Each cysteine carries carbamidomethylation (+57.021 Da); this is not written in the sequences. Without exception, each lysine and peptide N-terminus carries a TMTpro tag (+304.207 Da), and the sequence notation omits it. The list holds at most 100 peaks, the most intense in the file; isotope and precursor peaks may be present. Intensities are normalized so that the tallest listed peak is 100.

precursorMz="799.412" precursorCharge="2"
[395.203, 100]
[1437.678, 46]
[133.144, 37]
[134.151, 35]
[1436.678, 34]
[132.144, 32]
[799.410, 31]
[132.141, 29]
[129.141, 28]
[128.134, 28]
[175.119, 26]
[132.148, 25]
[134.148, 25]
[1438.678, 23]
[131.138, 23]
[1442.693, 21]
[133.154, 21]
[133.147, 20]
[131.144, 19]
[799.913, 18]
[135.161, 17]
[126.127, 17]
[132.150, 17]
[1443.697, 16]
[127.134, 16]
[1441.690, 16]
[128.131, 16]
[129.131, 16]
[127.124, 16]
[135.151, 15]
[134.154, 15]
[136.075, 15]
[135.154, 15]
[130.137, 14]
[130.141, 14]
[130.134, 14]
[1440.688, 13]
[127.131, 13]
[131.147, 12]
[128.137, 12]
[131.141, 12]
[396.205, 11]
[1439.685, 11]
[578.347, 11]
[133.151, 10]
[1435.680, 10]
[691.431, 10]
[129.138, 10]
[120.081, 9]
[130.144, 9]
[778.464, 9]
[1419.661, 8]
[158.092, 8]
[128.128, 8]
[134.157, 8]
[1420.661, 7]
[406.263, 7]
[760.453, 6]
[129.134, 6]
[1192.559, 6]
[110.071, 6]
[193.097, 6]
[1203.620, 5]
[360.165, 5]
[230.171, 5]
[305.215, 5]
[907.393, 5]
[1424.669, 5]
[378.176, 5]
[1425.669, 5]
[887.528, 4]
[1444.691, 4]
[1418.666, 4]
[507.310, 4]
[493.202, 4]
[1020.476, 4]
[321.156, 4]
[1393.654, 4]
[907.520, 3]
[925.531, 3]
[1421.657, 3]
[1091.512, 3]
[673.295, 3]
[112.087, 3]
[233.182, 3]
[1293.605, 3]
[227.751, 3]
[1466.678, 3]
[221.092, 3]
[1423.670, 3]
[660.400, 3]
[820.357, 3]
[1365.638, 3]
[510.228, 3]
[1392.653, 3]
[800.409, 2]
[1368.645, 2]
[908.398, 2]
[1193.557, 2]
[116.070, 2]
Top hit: TTALSFYDGYR [very strong]
Modified residues: only the fixed ones
Chemical formula: C67[13C]7H109N15[15N]2O22
Intensity explained: 78%
Cleavages seen: 9 of 10
Protein's organism: Homo sapiens
Precursor neutral mass: 1596.809 Da
Cleavage: one end was not made by the enzyme
Stretches of unproven order: G9-Y10
Matched peaks: [(395.20, "y3+"), (133.14, "reporter ion"), (134.15, "reporter ion"), (132.14, "reporter ion"), (799.41, "precursor++"), (132.14, "reporter ion"), (129.14, "reporter ion"), (128.13, "reporter ion"), (175.12, "y1+"), (132.15, "reporter ion"), (134.15, "reporter ion"), (131.14, "reporter ion"), (133.15, "reporter ion"), (133.15, "reporter ion"), (131.14, "reporter ion"), (799.91, "precursor++ iso1"), (135.16, "reporter ion"), (126.13, "reporter ion"), (132.15, "reporter ion"), (127.13, "reporter ion"), (128.13, "reporter ion"), (129.13, "reporter ion"), (127.12, "reporter ion"), (135.15, "reporter ion"), (134.15, "reporter ion"), (136.08, "immonium Y"), (135.15, "reporter ion"), (130.14, "reporter ion"), (130.14, "reporter ion"), (130.13, "reporter ion"), (127.13, "reporter ion"), (131.15, "reporter ion"), (128.14, "reporter ion"), (131.14, "reporter ion"), (396.21, "y3+ iso1"), (578.35, "b3+"), (133.15, "reporter ion"), (691.43, "b4+"), (129.14, "reporter ion"), (120.08, "immonium F"), (130.14, "reporter ion"), (778.46, "b5+"), (158.09, "y1-NH3+"), (128.13, "reporter ion"), (134.16, "reporter ion"), (406.26, "b1+"), (760.45, "b5-H2O+"), (129.13, "reporter ion"), (1192.56, "y10+"), (193.10, "internal GY-CO"), (1203.62, "b8+"), (305.22, "whole tag"), (907.39, "y7+"), (378.18, "y3-NH3+"), (507.31, "b2+"), (493.20, "y4-NH3+"), (1020.48, "y8+"), (321.16, "y2-NH3+"), (907.52, "b6-H2O+"), (925.53, "b6+"), (1091.51, "y9+"), (673.30, "y5+"), (112.09, "immonium R-NH3"), (221.09, "internal GY"), (820.36, "y6+"), (510.23, "y4+"), (800.41, "precursor++ iso2"), (908.40, "y7+ iso1"), (1193.56, "y10+ iso1")]

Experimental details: The sample was taken from Homo sapiens. The proteins had been digested by trypsin. The method of fragmentation was HCD.